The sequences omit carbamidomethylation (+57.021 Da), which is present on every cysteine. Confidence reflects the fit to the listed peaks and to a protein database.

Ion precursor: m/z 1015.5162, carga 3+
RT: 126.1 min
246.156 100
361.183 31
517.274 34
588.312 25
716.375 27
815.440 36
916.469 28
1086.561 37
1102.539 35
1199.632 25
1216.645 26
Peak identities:
y_2+ 246.156
y_3+ 361.183
y_5+ 517.274
y_6+ 588.312
y_7+ 716.375
y_8+ 815.440
y_11+ 1102.539
b_11+ 1086.561
b_12+ 1199.632
Proposed sequence: VALELGGSDPFIVLSTDDLDATVQAGVDAR (0.90)
Calculated mass: 3043.5350 Da
Share of listed intensity explained: 87%
Bond coverage: 9 of 29
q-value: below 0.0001
Order not fixed by the main ion series: V1-F11, V13-L19, D20-T22, G26-V27, A29-R30

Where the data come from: organism=Microbacterium sp. Recorded for this sample: strain: HG3. Enzyme used for proteolysis: trypsin. Instrument: Q Exactive HF.